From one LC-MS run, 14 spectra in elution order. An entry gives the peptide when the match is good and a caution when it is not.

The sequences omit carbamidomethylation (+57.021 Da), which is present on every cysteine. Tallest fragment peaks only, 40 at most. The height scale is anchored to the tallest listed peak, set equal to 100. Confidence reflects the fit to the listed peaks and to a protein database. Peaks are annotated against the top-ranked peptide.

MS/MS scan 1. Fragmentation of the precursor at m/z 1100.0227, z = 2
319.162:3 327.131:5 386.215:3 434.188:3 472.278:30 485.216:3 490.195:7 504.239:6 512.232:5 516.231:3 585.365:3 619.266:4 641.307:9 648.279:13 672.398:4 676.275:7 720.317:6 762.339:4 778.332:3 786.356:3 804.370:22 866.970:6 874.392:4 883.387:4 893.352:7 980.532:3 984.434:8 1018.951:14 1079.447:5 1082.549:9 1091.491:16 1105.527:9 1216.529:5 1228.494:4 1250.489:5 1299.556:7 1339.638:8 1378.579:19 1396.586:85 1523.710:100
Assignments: no ion series assigned
Peptide call: no peptide assigned

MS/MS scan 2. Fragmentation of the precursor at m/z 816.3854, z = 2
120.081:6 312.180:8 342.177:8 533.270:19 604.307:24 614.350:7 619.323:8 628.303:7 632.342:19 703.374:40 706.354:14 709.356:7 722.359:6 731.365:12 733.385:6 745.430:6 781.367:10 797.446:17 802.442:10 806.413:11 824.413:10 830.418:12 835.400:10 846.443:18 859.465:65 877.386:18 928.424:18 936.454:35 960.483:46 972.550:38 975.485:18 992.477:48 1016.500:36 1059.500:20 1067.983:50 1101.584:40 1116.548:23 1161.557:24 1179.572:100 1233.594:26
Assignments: no ion series assigned
Peptide call: unknown

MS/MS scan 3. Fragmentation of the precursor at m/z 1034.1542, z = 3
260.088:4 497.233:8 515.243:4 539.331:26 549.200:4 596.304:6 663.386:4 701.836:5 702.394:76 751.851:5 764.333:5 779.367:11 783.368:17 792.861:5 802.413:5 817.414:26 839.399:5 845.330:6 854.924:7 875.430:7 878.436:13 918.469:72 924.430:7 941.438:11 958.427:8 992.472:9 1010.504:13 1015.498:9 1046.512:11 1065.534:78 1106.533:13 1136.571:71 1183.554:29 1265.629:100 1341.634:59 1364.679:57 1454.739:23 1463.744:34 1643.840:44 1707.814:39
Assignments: no ion series assigned
Peptide call: none found

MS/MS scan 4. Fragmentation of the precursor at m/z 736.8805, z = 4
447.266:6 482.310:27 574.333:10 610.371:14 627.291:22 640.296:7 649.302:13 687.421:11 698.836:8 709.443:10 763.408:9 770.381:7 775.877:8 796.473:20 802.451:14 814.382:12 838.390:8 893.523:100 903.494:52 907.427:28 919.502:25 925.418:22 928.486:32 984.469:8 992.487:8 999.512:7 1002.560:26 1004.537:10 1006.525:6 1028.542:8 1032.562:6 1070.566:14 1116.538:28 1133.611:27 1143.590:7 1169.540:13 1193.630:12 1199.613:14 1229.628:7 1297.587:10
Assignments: no ion series assigned
Peptide call: no peptide assigned
Some peaks fit a peptide that may have been co-isolated: FGGEHVPNSPFQVTALAGDQPSVQPPLR/4 at m/z 737.13, with y4 482.310, y5 610.371, b6 627.291, y7 796.473, y8 893.523, b9 925.418, b11 1169.540, y11 1193.630

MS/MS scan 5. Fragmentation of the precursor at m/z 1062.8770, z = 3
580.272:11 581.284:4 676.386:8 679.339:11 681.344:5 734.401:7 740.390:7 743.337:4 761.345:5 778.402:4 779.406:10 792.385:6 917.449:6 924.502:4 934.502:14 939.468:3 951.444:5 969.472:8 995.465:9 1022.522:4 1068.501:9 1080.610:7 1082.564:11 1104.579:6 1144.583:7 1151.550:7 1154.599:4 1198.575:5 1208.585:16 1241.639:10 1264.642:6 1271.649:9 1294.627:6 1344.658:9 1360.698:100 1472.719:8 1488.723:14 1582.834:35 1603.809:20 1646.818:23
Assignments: no ion series assigned
Peptide call: none found

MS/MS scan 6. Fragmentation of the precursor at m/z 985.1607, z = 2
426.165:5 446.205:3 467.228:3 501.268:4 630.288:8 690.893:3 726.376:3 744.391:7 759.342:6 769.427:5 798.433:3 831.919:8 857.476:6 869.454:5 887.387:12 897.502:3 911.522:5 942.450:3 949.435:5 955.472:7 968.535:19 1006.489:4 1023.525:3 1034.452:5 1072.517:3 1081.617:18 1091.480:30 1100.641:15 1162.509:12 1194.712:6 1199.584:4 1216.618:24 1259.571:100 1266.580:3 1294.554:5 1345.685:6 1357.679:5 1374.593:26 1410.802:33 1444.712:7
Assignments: no ion series assigned
Peptide call: unidentified
Some peaks fit a peptide that may have been co-isolated: IGILDKEGAALIEQQDPAGFQEYYER/3 at m/z 985.16, with y3 467.228, y4 630.288, y6 887.387, b9 897.502, b10 968.535, y7 1034.452, y8 1091.480, y9 1162.509, b12 1194.712, y10 1259.571, y11 1374.593

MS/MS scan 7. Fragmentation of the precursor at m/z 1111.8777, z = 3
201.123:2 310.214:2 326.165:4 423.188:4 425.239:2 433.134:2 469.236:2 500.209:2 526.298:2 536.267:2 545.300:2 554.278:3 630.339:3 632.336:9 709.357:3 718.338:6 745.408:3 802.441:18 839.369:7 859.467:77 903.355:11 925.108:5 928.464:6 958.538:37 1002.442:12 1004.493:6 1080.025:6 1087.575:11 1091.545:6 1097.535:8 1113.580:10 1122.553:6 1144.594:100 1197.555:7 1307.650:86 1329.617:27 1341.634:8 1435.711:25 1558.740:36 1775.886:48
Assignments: no ion series assigned
Peptide call: none found
Some peaks fit a peptide that may have been co-isolated: EVDPLVFNM[+15.9949]LHEDPGSVQYGEVGGLSEQIR/3 at m/z 1110.87, with y4 545.300, b5 554.278, y5 632.336, y7 802.441, y8 859.467, y9 958.538, y10 1087.575, y11 1144.594, y13 1435.711, y17 1775.886

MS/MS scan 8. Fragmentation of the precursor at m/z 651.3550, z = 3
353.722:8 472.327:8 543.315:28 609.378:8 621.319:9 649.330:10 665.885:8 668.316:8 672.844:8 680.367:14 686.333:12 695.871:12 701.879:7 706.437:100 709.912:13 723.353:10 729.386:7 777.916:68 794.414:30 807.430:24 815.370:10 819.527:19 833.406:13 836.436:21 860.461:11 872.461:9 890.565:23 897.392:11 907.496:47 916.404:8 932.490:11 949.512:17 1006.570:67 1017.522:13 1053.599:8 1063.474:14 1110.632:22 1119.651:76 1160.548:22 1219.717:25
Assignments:
672.844,y12++
729.386,y13++
777.916,y14++
807.430,y7
1160.548,y10
Peptide call: GGIGIPLALSEHPSFSLEK (confidence 90%)
Calculated monoisotopic mass: 1951.0415 Da | Precursor error: +0.9 ppm

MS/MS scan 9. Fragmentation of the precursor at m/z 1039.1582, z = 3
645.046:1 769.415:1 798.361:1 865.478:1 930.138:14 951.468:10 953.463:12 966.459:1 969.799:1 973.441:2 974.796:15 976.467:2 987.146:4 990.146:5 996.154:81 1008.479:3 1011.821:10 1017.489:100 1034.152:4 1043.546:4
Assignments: no ion series assigned
Peptide call: unknown

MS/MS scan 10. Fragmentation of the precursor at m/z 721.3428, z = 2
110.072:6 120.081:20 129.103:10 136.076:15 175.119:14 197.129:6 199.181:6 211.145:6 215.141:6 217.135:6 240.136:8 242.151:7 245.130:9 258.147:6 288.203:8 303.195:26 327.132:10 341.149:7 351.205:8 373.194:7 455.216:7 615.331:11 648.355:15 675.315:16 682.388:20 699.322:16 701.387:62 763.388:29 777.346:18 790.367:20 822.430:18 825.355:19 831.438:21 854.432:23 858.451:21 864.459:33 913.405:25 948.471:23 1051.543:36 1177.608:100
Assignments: no ion series assigned
Peptide call: none found

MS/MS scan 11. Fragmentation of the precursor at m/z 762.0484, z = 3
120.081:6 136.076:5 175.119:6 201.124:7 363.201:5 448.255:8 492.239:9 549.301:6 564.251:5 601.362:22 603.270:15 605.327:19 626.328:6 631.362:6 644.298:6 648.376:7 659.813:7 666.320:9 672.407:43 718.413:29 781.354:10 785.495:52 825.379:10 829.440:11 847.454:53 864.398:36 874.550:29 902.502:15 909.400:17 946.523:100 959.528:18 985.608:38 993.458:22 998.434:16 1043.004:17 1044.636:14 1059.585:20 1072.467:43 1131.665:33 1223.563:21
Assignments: no ion series assigned
Peptide call: no reliable match
Some peaks fit a peptide that may have been co-isolated: AHPM[+15.9949]PSQVEETLVEILETSR/3 at m/z 761.38, with y1 175.119, y3 363.201, y4 492.239, y5 605.327, y6 718.413, y7 847.454, b8 864.398, y8 946.523

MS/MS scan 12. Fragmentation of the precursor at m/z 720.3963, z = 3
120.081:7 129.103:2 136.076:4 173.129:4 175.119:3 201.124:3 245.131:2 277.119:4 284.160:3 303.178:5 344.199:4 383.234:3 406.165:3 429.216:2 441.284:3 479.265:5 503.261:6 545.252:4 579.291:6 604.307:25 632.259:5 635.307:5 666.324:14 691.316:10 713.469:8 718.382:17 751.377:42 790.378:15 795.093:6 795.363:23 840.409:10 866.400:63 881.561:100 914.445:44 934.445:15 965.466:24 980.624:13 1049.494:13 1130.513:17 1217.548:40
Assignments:
136.076,Y immonium
175.119,y1
441.284,y8++
632.259,b6
713.469,y6
881.561,y8
980.624,y9
Peptide call: EAQSSEALYTVVPALVNVLR (confidence 55%)
Apparently also in the isolation window: TVTVWELISSEYFTAEQR/3 at m/z 720.36, with b2 201.124, y2 303.178, y4 503.261, y5 604.307, y6 751.377, y7 914.445, y9 1130.513, y10 1217.548

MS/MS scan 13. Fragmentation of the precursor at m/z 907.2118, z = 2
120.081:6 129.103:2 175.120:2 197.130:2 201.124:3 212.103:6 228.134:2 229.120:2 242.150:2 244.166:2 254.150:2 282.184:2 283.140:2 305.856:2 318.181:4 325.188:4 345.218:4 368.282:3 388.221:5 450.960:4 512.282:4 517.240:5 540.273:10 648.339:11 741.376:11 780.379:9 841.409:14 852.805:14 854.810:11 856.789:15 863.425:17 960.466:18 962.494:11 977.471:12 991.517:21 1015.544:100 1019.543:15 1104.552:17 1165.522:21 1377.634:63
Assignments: no ion series assigned
Peptide call: no reliable match

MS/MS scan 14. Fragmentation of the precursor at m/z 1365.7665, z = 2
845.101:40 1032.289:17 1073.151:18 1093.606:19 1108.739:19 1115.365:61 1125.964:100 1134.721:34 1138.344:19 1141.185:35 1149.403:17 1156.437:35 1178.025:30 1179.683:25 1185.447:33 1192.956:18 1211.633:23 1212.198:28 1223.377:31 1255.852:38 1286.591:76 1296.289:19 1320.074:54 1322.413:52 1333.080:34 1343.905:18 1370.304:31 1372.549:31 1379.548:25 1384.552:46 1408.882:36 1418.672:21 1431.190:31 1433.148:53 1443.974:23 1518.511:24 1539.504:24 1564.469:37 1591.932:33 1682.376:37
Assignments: no ion series assigned
Peptide call: no reliable match

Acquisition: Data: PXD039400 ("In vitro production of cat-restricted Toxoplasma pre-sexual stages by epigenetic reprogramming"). Species listed for the study: Homo sapiens and Toxoplasma gondii RH. Enzyme: trypsin. Source instrument: Q Exactive HF.